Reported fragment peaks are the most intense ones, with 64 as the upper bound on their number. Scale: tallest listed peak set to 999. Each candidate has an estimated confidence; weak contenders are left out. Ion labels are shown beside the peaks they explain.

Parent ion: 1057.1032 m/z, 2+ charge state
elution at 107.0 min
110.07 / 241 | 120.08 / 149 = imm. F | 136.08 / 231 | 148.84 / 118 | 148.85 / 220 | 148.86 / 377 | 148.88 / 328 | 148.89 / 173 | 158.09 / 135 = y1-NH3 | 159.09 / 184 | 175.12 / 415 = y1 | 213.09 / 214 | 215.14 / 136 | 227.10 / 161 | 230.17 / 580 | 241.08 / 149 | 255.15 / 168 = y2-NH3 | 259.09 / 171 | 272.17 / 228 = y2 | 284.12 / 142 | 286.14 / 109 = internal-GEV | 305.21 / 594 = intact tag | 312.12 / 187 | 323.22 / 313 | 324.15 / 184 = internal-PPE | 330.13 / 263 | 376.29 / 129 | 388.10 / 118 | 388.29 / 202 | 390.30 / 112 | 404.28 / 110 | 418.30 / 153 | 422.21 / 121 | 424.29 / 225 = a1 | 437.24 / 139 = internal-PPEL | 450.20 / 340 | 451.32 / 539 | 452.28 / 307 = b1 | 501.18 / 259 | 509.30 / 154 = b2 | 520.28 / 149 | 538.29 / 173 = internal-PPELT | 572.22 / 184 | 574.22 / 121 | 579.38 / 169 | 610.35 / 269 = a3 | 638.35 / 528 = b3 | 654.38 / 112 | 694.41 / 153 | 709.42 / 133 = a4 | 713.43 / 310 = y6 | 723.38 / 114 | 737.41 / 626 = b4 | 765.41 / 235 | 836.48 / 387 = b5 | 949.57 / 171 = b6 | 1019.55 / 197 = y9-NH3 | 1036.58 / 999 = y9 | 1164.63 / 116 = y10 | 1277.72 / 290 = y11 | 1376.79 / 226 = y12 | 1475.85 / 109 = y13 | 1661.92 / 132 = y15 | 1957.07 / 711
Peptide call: (tmtpro)-FGEVVLQPPELTVQPR (99%)
Formula: C91[13C]7H158N22[15N]2O27; Monoisotopic mass: 2112.1904 Da; Precursor mass error: +0.7 ppm; Cleavages seen: 10 of 15; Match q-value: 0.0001; Protein match: Coiled-coil domain-containing protein 137 (Ccdc137, Q8R0K4); Organism: Mus musculus; Precursor neutral mass: 2112.192 Da; Order not shown by the fragments: P8-E10, L11-Q14

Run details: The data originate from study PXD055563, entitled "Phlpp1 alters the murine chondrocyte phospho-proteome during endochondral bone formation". The sample derives from Mus musculus. Experimental condition: material: chondrocytes; extract: total protein (unenriched); fraction: 08. Proteolysis: trypsin. MS/MS acquired on Orbitrap Fusion Lumos.